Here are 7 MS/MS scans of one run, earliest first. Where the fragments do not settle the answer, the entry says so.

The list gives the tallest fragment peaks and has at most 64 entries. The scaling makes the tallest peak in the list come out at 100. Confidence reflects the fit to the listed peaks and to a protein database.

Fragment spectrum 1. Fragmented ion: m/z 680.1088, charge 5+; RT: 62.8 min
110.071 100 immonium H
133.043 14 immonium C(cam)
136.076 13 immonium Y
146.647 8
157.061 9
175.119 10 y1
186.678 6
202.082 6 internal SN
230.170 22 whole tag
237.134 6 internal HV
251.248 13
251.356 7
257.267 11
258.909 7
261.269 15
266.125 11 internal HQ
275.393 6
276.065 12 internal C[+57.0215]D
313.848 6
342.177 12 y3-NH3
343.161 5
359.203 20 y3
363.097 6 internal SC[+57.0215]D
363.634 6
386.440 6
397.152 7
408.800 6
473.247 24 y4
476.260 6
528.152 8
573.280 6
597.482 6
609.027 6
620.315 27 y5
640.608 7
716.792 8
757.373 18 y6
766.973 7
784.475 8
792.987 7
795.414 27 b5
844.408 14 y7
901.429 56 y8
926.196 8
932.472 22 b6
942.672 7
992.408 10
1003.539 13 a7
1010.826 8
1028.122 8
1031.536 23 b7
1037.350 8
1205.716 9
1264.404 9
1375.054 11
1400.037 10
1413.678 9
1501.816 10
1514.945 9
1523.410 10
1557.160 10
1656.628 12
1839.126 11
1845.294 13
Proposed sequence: [+229.1629]-HSHGFHVHQYGDTSNSC[+57.0215]DSLGSHFNPSR (very likely, 90%)
Theoretical neutral mass: 3395.5078 Da | Precursor mass error: -0.0 ppm | Matched intensity: 56%

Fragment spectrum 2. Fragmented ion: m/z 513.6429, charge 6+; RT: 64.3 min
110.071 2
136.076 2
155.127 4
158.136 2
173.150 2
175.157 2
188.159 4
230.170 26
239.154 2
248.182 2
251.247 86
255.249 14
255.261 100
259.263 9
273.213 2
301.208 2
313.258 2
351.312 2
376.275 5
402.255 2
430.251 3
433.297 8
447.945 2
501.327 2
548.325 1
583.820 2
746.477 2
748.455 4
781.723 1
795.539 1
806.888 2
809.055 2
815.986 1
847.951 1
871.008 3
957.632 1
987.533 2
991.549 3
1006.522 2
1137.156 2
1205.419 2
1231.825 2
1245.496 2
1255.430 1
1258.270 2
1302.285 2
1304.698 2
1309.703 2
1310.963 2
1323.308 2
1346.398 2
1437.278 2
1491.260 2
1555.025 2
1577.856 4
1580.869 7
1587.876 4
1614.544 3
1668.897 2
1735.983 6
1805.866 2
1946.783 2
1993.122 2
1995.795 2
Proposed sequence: not identified

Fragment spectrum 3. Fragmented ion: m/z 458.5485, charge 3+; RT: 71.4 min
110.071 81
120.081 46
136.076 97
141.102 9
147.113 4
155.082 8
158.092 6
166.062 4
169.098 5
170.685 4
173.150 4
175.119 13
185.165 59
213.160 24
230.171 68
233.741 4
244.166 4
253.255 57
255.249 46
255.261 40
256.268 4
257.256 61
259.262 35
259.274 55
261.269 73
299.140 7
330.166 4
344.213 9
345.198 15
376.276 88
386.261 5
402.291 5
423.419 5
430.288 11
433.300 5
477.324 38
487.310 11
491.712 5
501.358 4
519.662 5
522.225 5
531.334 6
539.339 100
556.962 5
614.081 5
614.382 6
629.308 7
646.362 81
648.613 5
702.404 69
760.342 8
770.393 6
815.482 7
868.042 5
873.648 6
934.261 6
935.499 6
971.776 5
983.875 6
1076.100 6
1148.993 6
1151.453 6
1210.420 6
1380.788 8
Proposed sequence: no reliable match

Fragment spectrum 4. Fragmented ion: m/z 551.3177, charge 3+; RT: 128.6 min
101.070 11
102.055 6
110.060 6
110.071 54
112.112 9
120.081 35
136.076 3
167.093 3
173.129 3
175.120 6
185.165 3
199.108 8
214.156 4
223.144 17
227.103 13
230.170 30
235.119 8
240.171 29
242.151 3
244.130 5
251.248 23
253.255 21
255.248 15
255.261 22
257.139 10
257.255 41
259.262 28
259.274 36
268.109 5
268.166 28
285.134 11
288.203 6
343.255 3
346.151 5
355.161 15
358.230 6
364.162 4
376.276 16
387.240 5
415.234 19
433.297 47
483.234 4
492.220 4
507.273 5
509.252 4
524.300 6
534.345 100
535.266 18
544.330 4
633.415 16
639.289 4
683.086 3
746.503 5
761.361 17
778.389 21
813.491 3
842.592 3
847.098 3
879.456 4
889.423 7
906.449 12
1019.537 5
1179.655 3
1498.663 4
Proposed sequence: no peptide assigned

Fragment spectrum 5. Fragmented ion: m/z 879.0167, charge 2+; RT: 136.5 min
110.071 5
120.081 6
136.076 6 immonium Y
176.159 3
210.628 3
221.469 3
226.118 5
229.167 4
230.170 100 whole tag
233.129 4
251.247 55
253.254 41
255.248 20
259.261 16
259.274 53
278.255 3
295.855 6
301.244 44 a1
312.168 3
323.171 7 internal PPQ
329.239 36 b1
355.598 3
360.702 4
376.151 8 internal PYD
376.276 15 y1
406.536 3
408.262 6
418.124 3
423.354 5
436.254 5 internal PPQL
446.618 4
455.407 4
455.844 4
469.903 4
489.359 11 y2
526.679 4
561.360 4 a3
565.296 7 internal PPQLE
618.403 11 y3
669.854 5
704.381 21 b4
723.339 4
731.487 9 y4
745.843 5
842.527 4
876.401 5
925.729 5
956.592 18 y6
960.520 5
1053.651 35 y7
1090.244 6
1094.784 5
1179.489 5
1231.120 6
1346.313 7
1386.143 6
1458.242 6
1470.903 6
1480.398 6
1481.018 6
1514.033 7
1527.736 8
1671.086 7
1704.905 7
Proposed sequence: [+229.1629]-VPYDPPQLELK[+229.1629] (very likely, 90%)
Theoretical neutral mass: 1756.0177 Da | Precursor mass error: +0.7 ppm | Matched intensity: 46%

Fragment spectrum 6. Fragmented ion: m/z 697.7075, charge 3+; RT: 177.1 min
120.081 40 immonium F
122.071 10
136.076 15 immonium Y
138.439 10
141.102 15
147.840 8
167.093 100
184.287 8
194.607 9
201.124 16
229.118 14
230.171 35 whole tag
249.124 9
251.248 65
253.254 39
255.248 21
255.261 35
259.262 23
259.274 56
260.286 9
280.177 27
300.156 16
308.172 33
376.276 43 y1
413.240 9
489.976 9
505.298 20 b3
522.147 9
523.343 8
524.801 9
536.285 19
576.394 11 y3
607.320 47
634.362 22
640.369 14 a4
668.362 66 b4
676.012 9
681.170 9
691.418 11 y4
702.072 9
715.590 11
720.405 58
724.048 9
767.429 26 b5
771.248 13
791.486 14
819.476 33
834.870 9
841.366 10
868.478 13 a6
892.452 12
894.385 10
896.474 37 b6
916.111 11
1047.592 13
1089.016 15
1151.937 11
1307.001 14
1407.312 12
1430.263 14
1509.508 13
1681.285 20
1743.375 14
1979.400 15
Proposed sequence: [+229.1629]-GFAYVEFEDLDSLK[+229.1629] (very likely, 95%)
Theoretical neutral mass: 2090.0978 Da | Precursor mass error: +1.4 ppm | Matched intensity: 25%

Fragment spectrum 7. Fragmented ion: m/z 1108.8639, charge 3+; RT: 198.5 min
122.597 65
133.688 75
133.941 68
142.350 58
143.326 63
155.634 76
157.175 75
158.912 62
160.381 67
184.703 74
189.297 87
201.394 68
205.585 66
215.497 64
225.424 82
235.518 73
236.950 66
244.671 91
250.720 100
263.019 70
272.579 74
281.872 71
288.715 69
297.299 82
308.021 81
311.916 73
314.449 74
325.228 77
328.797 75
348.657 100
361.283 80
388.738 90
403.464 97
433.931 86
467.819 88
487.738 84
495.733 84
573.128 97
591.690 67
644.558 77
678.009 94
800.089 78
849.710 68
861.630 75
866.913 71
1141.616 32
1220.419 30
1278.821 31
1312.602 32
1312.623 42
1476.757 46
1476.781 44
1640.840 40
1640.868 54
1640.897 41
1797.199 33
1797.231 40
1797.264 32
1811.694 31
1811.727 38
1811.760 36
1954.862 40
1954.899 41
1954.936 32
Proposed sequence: no peptide assigned

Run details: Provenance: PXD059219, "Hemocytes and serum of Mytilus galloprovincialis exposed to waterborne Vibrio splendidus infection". The specimen is from Mytilus galloprovincialis. Experimental condition: run type: fraction series; material: hemocytes; tmt mix: 5 control and 5 Vibrio splendidus infected pools; fraction: high pH fraction 5. The digest was prepared with trypsin. The instrument in this experiment was LTQ Orbitrap Elite.